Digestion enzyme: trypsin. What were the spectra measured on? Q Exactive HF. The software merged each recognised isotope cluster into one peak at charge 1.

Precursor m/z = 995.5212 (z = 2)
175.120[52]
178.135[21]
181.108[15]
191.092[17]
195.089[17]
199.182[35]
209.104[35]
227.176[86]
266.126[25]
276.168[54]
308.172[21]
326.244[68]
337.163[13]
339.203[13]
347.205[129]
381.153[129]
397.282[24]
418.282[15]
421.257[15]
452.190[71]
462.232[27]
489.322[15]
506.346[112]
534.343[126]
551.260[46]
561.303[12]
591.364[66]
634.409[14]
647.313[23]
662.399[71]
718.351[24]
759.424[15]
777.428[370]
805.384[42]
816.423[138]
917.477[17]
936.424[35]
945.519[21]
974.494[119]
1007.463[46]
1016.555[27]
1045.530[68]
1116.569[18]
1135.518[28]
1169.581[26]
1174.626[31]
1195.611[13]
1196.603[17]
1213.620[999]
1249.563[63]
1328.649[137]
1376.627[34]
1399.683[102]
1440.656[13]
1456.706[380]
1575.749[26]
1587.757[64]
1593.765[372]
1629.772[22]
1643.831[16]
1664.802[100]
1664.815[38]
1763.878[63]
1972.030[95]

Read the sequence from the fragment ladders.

The precursor, m/z 995.5212 with charge state 2+, has neutral mass 1989.028 Da.

Stepping through the y ions from the C-terminus, beginning from water plus a proton (19.018):
y1 175.120: +156.102 = R
y3 347.205: +172.085 = perhaps A + T (order unknown)
y4 462.232: +115.027 = D
y5 561.303: +99.071 = V
y? 816.423: +255.120 = a gap (residues unknown)
y? 917.477: +101.054 = T
y? 974.494: +57.017 = G
y? 1045.530: +71.036 = A
y? 1116.569: +71.039 = A
y? 1213.620: +97.051 = P
y? 1328.649: +115.029 = D
y? 1399.683: +71.034 = A
y? 1456.706: +57.023 = G
y? 1593.765: +137.059 = H
y? 1664.802: +71.037 = A
y? 1763.878: +99.076 = V
What is left from the last y ion to MH+: 226.16 = maybe L/I + L/I

Starting from a proton (1.007), the b series reads from the N-terminus:
b2 227.176: +226.169 = maybe L/I + L/I
b3 326.244: +99.068 = V
b4 397.282: +71.038 = A
b5 534.343: +137.061 = H
b6 591.364: +57.021 = G
b7 662.399: +71.035 = A
b8 777.428: +115.029 = D
b10 945.519: +168.091 = perhaps A + P (order unknown)
b11 1016.555: +71.036 = A
b13 1174.626: +158.071 = perhaps A + S, or G + T (order unknown)
b? 1643.831: +469.205 = a gap (residues unknown)
Gap between the last b ion and the whole peptide (MH+, less water): 328.19 = a gap (residues unknown)

Partial sequence: (226.169 Da)VAHGADPAAGT(255.120 Da)VD(172.085 Da)R.

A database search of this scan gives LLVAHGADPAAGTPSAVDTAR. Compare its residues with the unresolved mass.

226.169 = LL (calculated 226.168)
255.120 = PSA (calculated 255.122)
172.085 = TA (calculated 172.085)
The whole peptide comes to 1989.028 Da, against 1989.028 measured.

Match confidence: 0.99
Annotation:
* 175.120 = y1+
* 181.108 = int(AH-CO)
* 195.089 = int(HG)
* 199.182 = a2+
* 209.104 = int(AH)
* 227.176 = b2+
* 266.126 = int(AHG)
* 308.172 = int(VAH)
* 326.244 = b3+
* 337.163 = int(AHGA)
* 347.205 = y3+
* 381.153 = int(HGAD)
* 397.282 = b4+
* 421.257 = int(LVAH)
* 462.232 = y4+
* 506.346 = a5+
* 534.343 = b5+
* 561.303 = y5+
* 591.364 = b6+
* 634.409 = a7+
* 662.399 = b7+
* 759.424 = b8-H2O+
* 777.428 = b8+
* 816.423 = y8+
* 917.477 = y9+
* 945.519 = b10+
* 974.494 = y10+
* 1016.555 = b11+
* 1045.530 = y11+
* 1116.569 = y12+
* 1174.626 = b13+
* 1195.611 = y13-H2O+
* 1196.603 = y13-NH3+
* 1213.620 = y13+
* 1328.649 = y14+
* 1399.683 = y15+
* 1456.706 = y16+
* 1575.749 = y17-H2O+
* 1593.765 = y17+
* 1643.831 = b18+
* 1664.802 = y18+
* 1763.878 = y19+